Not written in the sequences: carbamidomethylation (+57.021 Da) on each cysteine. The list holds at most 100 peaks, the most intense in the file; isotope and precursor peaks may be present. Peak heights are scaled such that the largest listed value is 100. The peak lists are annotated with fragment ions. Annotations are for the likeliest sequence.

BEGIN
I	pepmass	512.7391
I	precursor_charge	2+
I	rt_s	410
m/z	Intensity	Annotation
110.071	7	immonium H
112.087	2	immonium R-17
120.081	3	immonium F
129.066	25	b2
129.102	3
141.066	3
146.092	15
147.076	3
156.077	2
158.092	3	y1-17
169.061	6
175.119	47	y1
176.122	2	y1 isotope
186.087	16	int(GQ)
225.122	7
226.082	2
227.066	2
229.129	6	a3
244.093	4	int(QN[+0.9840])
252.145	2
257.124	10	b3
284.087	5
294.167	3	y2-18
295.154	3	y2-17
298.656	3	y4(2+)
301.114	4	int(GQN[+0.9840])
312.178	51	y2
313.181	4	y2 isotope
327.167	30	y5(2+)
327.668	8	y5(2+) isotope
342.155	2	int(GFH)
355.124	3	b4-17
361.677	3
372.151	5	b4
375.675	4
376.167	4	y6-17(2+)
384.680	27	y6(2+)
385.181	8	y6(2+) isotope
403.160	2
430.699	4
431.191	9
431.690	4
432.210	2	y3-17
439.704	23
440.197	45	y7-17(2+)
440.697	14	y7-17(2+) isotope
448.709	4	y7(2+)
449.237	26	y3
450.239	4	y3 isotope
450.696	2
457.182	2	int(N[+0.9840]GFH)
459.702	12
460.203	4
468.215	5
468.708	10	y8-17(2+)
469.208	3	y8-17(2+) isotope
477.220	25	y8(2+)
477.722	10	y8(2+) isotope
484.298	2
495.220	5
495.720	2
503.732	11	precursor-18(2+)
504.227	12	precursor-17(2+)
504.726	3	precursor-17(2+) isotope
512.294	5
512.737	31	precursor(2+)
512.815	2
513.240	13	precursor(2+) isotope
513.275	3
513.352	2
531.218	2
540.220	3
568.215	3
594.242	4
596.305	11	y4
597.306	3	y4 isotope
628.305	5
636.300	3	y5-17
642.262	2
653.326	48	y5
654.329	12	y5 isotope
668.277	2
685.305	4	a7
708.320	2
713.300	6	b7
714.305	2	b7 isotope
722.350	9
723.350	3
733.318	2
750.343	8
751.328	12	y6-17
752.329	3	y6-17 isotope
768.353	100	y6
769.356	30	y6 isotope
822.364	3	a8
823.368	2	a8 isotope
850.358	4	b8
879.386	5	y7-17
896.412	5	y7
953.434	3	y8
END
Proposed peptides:
* AGQN[+0.9840]GFHHR	99%
Share of listed intensity explained: 80%; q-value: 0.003; Protein's organism: Phaffia rhodozyma; Order not fixed by the main ion series: none

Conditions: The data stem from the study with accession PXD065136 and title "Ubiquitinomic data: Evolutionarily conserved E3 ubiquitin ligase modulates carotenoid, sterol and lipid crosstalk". Organism(s): Phaffia rhodozyma. Conditions of this sample: strain: CBS 6938; material: cells; time: 12 h culture; extract: K-ε-GG ubiquitin remnant peptide enrichment. enzyme=trypsin. Instrument: Q Exactive HF-X; fragmentation: HCD.